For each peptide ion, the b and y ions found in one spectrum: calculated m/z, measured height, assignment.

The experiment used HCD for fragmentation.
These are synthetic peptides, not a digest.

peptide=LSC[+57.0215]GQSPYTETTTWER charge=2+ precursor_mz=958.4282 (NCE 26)
175.119 6 [y1]
201.123 1 [b2]
304.162 9 [y2]
361.154 5 [b3]
418.175 4 [b4]
490.241 13 [y3]
546.234 16 [b5]
591.289 10 [y4]
633.266 27 [b6]
642.299 4 [y10++]
685.815 3 [y11++]
692.336 9 [y5]
730.319 1 [b7]
749.844 1 [y12++]
778.355 1 [y13++]
793.384 18 [y6]
858.370 26 [y14++]
893.382 7 [b8]
901.886 8 [y15++]
922.427 14 [y7]
994.430 3 [b9]
1023.474 21 [y8]
1123.472 3 [b10]
1186.537 6 [y9]
1224.520 1 [b11]
1283.590 100 [y10]
1325.568 1 [b12]
1370.622 43 [y11]
1498.681 3 [y12]
1555.702 9 [y13]

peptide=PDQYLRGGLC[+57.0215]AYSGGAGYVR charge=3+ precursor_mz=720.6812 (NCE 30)
175.119 10 [y1]
213.087 19 [b2]
274.187 3 [y2]
341.146 23 [b3]
383.696 3 [y8++]
444.222 5 [b8++]
465.227 3 [y9++]
494.272 14 [y4]
500.764 5 [b9++]
504.209 3 [b4]
565.309 8 [y5]
580.779 25 [b10++]
616.298 20 [b11++]
617.293 6 [b5]
622.331 20 [y6]
679.352 61 [y7]
697.830 5 [b12++]
741.346 3 [b13++]
766.384 100 [y8]
772.375 9 [y15++]
773.394 9 [b6]
828.917 19 [y16++]
910.449 32 [y17++]
929.448 41 [y9]
974.478 36 [y18++]
1000.485 31 [y10]
1031.992 43 [y19++]
1160.515 12 [y11]
1160.552 12 [b10]
1231.589 20 [b11]
1394.652 4 [b12]

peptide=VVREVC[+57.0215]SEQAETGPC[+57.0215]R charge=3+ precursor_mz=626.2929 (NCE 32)
175.119 12 [y1]
199.144 6 [b2]
216.605 10 [y3++]
242.648 1 [b4++]
245.116 8 [y4++]
292.182 2 [b5++]
295.639 9 [y5++]
335.150 5 [y2]
355.245 7 [b3]
360.161 1 [y6++]
372.197 7 [b6++]
395.679 1 [y7++]
415.713 5 [b7++]
432.202 34 [y3]
459.709 2 [y8++]
480.234 16 [b8++]
484.288 10 [b4]
489.224 81 [y4]
544.264 14 [b9++]
579.782 16 [b10++]
583.356 38 [b5]
590.271 100 [y5]
694.827 1 [b12++]
719.314 62 [y6]
743.387 30 [b6]
790.351 64 [y7]
830.419 22 [b7]
839.867 3 [y14++]
889.401 4 [y15++]
918.410 21 [y8]
959.461 40 [b8]
1047.452 3 [y9]
1087.520 13 [b9]
1134.484 2 [y10]
1158.557 7 [b10]
1287.600 3 [b11]
1445.669 1 [b13]

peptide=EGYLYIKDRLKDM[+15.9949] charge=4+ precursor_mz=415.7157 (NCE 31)
166.053 15 [y1]
187.071 1 [b2]
281.080 13 [y2]
339.684 4 [y5++]
345.527 6 [y8+++]
397.197 12 [y6++]
399.881 51 [y9+++]
409.175 3 [y3]
437.576 55 [y10+++]
461.245 75 [y7++]
491.931 12 [y11+++]
510.938 11 [y12+++]
517.787 96 [y8++]
599.318 100 [y9++]
655.860 40 [y10++]
678.360 4 [y5]
793.387 8 [y6]
921.482 10 [y7]
1034.566 2 [y8]

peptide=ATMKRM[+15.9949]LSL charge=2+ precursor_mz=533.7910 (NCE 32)
132.102 24 [y1]
173.092 93 [b2]
219.134 75 [y2]
294.668 5 [b5++]
368.186 20 [b6++]
382.228 18 [y6++]
424.728 30 [b7++]
447.749 93 [y7++]
468.244 54 [b8++]
498.272 100 [y8++]
588.329 16 [b5]
635.354 49 [y5]
763.449 61 [y6]
848.448 19 [b7]
894.490 80 [y7]
995.538 8 [y8]

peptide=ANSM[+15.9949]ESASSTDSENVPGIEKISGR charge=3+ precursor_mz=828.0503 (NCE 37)
175.119 4 [y1]
186.087 8 [b2]
232.140 5 [y2]
273.119 3 [b3]
319.172 10 [y3]
420.155 1 [b4]
430.253 3 [y8++]
432.257 8 [y4]
478.780 18 [y9++]
549.197 2 [b5]
560.352 13 [y5]
636.229 1 [b6]
689.394 12 [y6]
802.478 3 [y7]
859.500 11 [y8]
956.552 100 [y9]
1055.621 5 [y10]
1169.664 6 [y11]
1298.706 2 [y12]
1385.738 4 [y13]
1500.765 2 [y14]

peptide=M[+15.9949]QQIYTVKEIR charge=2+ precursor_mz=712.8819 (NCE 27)
175.119 15 [y1]
276.101 50 [b2]
288.203 45 [y2]
404.160 53 [b3]
417.246 16 [y3]
454.764 3 [y7++]
517.244 32 [b4]
545.341 25 [y4]
575.335 11 [y9++]
639.364 9 [y10++]
644.409 14 [y5]
680.307 6 [b5]
745.457 41 [y6]
781.355 3 [b6]
908.520 100 [y7]
1021.604 58 [y8]
1137.561 12 [b9]
1149.663 53 [y9]
1250.645 5 [b10]
1277.721 3 [y10]

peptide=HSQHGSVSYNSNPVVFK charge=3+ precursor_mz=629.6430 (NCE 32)
147.113 39 [y1]
197.128 15 [y3++]
225.098 8 [b2]
245.611 22 [b4++]
274.122 35 [b5++]
294.181 55 [y2]
295.189 16 [y5++]
317.638 100 [b6++]
367.172 26 [b7++]
393.250 32 [y3]
410.688 59 [b8++]
490.216 18 [b4]
492.220 9 [b9++]
547.237 8 [b5]
549.242 23 [b10++]
589.371 70 [y5]
592.758 8 [b11++]
634.269 22 [b6]
649.779 27 [b12++]
698.305 12 [b13++]
703.414 19 [y6]
733.338 20 [b7]
747.840 4 [b14++]
790.446 36 [y7]
820.370 15 [b8]
904.489 42 [y8]
983.433 6 [b9]
1067.552 18 [y9]
1097.476 4 [b10]
1154.584 23 [y10]
1298.551 6 [b12]
1340.684 2 [y12]
1397.706 3 [y13]

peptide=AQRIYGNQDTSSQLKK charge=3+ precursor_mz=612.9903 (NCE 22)
147.113 59 [y1]
200.103 20 [b2]
275.208 30 [y2]
345.711 11 [y6++]
356.204 17 [b3]
388.292 16 [y3]
396.235 99 [y7++]
402.212 31 [b7++]
453.748 20 [y8++]
466.241 77 [b8++]
469.288 39 [b4]
516.350 8 [y4]
517.777 40 [y9++]
523.754 100 [b9++]
574.278 54 [b10++]
603.310 47 [y11++]
603.382 27 [y5]
632.352 61 [b5]
684.841 14 [y12++]
689.373 34 [b6]
690.414 86 [y6]
725.339 17 [b13++]
781.882 21 [b14++]
791.462 86 [y7]
803.416 65 [b7]
819.434 18 [y14++]
845.929 18 [b15++]
906.489 95 [y8]
931.474 9 [b8]
1046.501 21 [b9]

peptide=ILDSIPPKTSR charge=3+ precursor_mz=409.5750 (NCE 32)
175.119 7 [y1]
227.175 3 [b2]
294.677 11 [y5++]
342.202 1 [b3]
343.203 76 [y6++]
363.199 4 [y3]
399.745 1 [y7++]
443.261 3 [y8++]
491.294 5 [y4]
500.775 8 [y9++]
557.317 3 [y10++]
588.346 34 [y5]
685.399 100 [y6]
798.483 2 [y7]
885.515 6 [y8]
1000.542 1 [y9]

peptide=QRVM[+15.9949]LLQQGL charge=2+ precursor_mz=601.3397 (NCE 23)
132.102 10 [y1]
189.123 21 [y2]
285.167 8 [b2]
317.182 50 [y3]
322.681 6 [b5++]
379.223 11 [b6++]
384.235 4 [b3]
443.252 36 [b7++]
445.241 25 [y4]
507.282 72 [b8++]
531.271 13 [b4]
535.792 65 [b9++]
558.325 10 [y5]
644.355 30 [b5]
671.409 6 [y6]
757.439 88 [b6]
818.444 2 [y7]
885.497 100 [b7]
917.512 4 [y8]
1013.556 18 [b8]
1070.578 6 [b9]

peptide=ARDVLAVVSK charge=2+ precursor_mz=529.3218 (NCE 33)
147.113 25 [y1]
228.146 2 [b2]
234.145 71 [y2]
278.166 1 [b5++]
313.685 5 [b6++]
333.213 19 [y3]
343.172 3 [b3]
363.219 6 [b7++]
412.753 1 [b8++]
432.282 4 [y4]
442.241 3 [b4]
456.269 2 [b9++]
503.319 3 [y5]
555.325 9 [b5]
616.403 2 [y6]
626.362 64 [b6]
715.471 1 [y7]
725.430 100 [b7]
824.499 45 [b8]
830.498 3 [y8]
911.531 13 [b9]